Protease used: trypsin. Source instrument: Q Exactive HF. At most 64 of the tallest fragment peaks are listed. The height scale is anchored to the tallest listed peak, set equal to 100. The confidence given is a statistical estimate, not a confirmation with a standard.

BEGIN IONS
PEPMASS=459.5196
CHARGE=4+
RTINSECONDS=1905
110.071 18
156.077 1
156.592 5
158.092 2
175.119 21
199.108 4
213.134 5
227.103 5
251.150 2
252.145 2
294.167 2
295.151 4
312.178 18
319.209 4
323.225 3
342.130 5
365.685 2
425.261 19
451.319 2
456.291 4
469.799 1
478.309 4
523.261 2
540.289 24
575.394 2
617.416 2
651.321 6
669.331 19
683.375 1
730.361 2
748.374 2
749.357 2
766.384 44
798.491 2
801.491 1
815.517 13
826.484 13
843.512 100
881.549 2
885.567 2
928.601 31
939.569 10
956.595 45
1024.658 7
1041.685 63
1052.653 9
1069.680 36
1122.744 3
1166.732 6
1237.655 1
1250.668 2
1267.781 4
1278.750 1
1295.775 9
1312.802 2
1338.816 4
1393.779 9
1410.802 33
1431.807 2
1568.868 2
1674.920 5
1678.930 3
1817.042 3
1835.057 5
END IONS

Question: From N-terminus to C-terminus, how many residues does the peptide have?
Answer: Residue count: 12.

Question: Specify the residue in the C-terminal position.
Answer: Residue: arginine (R).

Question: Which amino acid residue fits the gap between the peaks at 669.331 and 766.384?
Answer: It works out to 97.053, which fits proline (P) (residue mass 97.053).

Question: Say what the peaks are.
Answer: 175.119 = y1 | 312.178 = y2 | 156.592 = y2++ | 425.261 = y3 | 213.134 = y3++ | 540.289 = y4 | 669.331 = y5 | 766.384 = y6 | 617.416 = b2 | 843.512 = b4 | 956.595 = b5 | 1069.680 = b6 | 1166.732 = b7 | 1295.775 = b8 | 1410.802 = b9 | 158.092 = y1-NH3 | 294.167 = y2-H2O | 295.151 = y2-NH3 | 523.261 = y4-NH3 | 651.321 = y5-H2O | 748.374 = y6-H2O | 749.357 = y6-NH3 | 826.484 = b4-NH3 | 939.569 = b5-NH3 | 469.799 = b5-H2O++ | 1052.653 = b6-NH3 | 1278.750 = b8-NH3 | 1393.779 = b9-NH3 | 815.517 = a4 | 928.601 = a5 | 1041.685 = a6 | 1267.781 = a8 | 1835.057 = precursor | 199.108 = internal-PE-CO | 227.103 = internal-PE | 251.150 = internal-LH | 342.130 = internal-PED | 110.071 = immonium H

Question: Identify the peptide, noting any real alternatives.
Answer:
1) [+304.2071]-RRPELIPEDLHR: very high

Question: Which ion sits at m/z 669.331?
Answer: The peak at m/z 669.331 comes from y5, that is, the last 5 residues (EDLHR), charge 1+.

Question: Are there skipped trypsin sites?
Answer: Missed cleavage count: 1; located after R1.